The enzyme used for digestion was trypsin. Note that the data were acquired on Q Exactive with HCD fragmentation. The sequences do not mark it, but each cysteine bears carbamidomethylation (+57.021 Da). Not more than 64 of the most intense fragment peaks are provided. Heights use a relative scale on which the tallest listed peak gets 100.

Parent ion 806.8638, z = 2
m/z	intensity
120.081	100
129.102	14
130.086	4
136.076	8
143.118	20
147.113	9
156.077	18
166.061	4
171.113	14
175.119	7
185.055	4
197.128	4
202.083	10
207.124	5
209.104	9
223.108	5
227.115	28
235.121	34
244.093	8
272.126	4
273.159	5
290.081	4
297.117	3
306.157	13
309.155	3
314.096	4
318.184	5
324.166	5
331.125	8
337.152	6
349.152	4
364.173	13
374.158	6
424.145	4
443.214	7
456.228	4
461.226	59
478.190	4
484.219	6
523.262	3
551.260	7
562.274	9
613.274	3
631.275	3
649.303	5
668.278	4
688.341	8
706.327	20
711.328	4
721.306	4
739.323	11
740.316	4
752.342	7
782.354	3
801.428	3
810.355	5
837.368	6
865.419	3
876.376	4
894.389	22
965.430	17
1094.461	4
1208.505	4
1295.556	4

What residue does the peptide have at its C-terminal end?
H, histidine.

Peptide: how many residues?
It contains 16 residues.

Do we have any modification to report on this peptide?
No modifications to list.

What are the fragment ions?
120.081	imm. F
143.118	a2
156.077	y1
171.113	b2
202.083	internal SN
207.124	internal PH-CO
209.104	y2-H2O
227.115	y2
235.121	internal PH
244.093	internal NE
306.157	internal PHA
318.184	b3
331.125	internal SNE
349.152	internal FSN
364.173	y3
443.214	y4-H2O
461.226	y4
562.274	y5
631.275	b6-NH3
649.303	y6
706.327	y7
837.368	y8
876.376	y9-H2O
894.389	y9
965.430	y10
1094.461	y11
1208.505	y12
1295.556	y13

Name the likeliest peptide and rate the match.
1. GLFSNEAGMGSTPHAH | 0.99

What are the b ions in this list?
b2 and b3.

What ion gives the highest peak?
m/z 120.081, ion imm. F, the immonium ion of phenylalanine.

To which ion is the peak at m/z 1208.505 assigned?
The ion at m/z 1208.505 is y12, corresponding to the last 12 residues (NEAGMGSTPHAH), charge 1+.